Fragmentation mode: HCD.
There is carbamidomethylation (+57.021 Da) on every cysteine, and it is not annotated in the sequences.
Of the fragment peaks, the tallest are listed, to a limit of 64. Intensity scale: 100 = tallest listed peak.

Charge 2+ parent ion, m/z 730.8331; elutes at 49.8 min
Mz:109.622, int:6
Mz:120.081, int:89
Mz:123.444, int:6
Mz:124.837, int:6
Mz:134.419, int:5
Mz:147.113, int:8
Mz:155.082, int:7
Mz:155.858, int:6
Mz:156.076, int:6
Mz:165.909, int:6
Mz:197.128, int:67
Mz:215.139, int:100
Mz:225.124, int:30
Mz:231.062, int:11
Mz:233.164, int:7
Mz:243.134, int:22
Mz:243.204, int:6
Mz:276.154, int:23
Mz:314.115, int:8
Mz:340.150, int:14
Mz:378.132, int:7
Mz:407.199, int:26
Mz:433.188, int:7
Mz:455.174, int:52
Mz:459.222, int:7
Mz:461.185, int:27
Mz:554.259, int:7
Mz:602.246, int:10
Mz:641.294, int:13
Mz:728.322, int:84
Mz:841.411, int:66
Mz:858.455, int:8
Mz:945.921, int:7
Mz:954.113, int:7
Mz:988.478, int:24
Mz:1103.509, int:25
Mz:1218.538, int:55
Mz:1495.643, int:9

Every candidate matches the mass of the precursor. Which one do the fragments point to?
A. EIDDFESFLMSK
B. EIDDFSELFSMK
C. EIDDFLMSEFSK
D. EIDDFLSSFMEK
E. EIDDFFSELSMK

The answer is D. b and y ions that find a matching peak: 6 for A, 6 for B, 7 for C, 11 for D and 6 for E.

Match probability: 99%
Interpreted peaks: imm(F) (120.081), y1+ (147.113), a2+ (215.139), b2-H2O+ (225.124), int DD (231.062), b2+ (243.134), y2+ (276.154), b3-H2O+ (340.150), int DDF (378.132), y3+ (407.199), b4-H2O+ (455.174), y4+ (554.259), b5-H2O+ (602.246), y5+ (641.294), y6+ (728.322), y7+ (841.411), y8+ (988.478), y9+ (1103.509), y10+ (1218.538)